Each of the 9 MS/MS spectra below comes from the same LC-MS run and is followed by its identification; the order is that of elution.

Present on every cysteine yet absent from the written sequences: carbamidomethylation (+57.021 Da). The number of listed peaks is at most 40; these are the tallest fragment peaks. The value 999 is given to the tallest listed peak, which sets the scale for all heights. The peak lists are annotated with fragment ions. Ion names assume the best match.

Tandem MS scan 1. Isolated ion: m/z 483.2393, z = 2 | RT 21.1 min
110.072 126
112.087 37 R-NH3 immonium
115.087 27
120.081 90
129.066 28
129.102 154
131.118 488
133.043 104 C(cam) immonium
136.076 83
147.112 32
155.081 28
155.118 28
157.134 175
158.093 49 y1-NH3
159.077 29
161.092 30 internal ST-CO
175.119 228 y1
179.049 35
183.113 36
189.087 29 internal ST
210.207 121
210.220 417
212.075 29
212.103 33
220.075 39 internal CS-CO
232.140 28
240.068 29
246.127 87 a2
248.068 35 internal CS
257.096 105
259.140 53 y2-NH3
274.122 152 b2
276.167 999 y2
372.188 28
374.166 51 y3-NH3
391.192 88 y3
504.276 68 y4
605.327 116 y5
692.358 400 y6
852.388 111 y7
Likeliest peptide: LCSTIDTR
Estimated confidence: 99%
Molecular formula: C38H68N12O15S
Stretches of unproven order: none

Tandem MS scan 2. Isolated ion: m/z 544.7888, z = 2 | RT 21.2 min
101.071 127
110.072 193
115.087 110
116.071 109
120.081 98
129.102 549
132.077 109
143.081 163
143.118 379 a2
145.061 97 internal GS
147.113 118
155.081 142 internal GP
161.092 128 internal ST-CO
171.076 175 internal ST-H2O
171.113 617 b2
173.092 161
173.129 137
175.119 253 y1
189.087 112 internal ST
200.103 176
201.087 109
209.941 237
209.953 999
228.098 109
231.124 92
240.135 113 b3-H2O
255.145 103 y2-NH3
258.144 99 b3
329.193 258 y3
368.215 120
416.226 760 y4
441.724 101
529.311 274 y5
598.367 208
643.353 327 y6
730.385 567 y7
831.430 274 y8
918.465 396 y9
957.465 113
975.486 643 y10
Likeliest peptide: LGSTSNISGPR
Estimated confidence: 99%
Molecular formula: C44H77N15O17
Stretches of unproven order: G9-P10

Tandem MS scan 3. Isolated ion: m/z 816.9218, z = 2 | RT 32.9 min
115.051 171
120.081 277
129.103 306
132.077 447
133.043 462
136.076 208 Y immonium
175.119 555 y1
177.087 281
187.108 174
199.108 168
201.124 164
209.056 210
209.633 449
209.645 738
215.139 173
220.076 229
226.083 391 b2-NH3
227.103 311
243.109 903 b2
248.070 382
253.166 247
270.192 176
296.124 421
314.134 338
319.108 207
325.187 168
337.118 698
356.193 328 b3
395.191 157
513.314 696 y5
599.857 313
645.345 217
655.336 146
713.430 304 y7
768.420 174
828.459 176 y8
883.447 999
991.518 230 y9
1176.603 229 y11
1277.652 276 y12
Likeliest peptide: NQLTGQYDTVPAVAR
Estimated confidence: 99%
Molecular formula: C70H113N21O24
Stretches of unproven order: N1-Q2, G5-Q6, T9-V10, P11-A14

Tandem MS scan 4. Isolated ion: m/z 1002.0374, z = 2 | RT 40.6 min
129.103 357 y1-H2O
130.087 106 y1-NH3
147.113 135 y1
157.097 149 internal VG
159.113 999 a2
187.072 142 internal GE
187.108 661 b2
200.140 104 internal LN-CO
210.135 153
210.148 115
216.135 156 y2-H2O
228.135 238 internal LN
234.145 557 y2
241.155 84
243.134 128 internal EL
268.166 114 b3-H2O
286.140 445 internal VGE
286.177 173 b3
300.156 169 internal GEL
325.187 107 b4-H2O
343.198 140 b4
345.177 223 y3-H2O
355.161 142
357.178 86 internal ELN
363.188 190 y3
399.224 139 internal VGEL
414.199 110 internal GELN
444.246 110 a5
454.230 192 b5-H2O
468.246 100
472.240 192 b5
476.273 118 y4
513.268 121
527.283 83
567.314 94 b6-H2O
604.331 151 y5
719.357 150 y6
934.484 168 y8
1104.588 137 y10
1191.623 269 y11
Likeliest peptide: SVVGELNISGLSKDQLESK
Estimated confidence: 99%
Molecular formula: C85H147N23O32
Stretches of unproven order: S1-V2, L6-I8, G10-L11, S12-K13

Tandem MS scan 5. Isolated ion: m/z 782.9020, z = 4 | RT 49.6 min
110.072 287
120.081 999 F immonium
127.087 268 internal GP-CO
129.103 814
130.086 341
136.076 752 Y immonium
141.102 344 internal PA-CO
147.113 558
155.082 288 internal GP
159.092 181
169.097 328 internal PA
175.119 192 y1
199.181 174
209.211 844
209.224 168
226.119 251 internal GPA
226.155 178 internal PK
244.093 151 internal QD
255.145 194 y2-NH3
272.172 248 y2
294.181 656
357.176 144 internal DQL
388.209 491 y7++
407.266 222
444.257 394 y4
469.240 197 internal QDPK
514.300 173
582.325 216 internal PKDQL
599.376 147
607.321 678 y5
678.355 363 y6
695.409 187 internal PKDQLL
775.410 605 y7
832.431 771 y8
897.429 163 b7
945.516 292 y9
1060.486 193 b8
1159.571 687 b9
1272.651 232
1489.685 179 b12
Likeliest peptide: AYLRDFMYVSQDPKDQLLLGPAYATPR
Estimated confidence: 90%
Molecular formula: C143H218N36O41S
Stretches of unproven order: A1-M7, S10-D12, P13-L18, A24-T25

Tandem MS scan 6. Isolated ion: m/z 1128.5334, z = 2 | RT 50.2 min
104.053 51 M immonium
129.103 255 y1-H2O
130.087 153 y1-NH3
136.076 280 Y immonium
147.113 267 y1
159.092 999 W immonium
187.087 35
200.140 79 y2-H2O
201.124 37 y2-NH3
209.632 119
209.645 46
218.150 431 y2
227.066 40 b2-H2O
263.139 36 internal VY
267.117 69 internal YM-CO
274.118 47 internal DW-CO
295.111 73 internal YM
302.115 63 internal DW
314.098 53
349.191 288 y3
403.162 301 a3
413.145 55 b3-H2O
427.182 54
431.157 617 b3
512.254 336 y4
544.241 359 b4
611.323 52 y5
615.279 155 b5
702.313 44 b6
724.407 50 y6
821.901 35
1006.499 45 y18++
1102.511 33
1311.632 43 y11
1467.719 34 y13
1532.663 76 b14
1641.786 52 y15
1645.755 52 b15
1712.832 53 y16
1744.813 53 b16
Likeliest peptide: (+42.01)-SDWLASSGVSNRDDLVYMAK
Estimated confidence: 99%
Molecular formula: C97H150N26O34S
Stretches of unproven order: S1-D2, G8-V9, S10-D14

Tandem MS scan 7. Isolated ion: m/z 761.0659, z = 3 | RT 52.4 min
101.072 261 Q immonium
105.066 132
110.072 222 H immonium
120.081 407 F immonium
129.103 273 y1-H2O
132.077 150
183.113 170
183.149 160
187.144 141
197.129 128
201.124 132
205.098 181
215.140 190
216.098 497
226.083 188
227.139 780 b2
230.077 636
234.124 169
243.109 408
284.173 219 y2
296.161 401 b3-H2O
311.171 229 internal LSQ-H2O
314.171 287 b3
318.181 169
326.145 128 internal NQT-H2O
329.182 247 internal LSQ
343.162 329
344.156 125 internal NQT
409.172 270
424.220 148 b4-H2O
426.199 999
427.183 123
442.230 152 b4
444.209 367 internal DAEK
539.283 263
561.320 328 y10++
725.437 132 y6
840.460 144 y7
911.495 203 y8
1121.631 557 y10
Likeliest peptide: (+42.01)-ALSQINQTFDPLADAEKLHK
Estimated confidence: 90%
Molecular formula: C101H161N27O33
Stretches of unproven order: A1-L2, I5-D10, P11-L12, A15-L18, H19-K20

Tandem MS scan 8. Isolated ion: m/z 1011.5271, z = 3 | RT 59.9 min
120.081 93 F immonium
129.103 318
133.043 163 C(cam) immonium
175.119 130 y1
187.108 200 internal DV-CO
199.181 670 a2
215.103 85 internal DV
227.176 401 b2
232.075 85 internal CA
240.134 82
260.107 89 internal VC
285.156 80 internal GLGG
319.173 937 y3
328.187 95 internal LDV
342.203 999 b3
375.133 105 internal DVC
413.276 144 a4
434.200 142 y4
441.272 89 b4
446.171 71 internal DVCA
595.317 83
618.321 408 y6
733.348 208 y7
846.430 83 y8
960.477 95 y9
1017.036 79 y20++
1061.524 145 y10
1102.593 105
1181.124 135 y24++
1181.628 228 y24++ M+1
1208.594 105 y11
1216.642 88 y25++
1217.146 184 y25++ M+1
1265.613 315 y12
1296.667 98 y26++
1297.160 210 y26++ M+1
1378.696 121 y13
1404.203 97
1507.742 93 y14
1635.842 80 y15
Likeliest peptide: ILDVCAGTGLGGVALKELGFTNIDAIDGSR
Estimated confidence: 99%
Molecular formula: C131H218N36O44S
Stretches of unproven order: G7-L10, G11-L15, A25-I26, G28-S29

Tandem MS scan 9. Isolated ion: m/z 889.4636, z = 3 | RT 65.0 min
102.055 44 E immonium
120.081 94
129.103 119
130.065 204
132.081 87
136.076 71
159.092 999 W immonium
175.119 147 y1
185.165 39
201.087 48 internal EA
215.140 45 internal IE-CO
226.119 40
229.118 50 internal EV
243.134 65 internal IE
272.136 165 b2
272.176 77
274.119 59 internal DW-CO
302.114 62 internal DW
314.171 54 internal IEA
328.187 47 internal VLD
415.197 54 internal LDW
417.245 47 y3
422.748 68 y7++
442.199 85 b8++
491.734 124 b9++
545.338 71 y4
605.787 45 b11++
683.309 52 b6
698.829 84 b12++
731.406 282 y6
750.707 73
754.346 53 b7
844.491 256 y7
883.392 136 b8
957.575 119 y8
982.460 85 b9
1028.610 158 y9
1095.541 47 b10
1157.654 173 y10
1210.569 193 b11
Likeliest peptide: RDPGQEAEVLDWIEAIIGEKLER
Estimated confidence: 99%
Molecular formula: C117H188N32O39
Stretches of unproven order: R1-D2, P3-E6, G18-E19, L21-E22

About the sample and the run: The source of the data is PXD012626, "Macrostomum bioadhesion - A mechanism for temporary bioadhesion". The sample is from Macrostomum lignano. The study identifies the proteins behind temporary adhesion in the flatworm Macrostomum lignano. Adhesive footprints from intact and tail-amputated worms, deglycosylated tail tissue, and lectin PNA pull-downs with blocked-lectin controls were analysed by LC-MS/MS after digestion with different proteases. Sample conditions: strain: DV1. The digest was prepared with trypsin. Acquisition details: instrument Q Exactive, fragmentation HCD.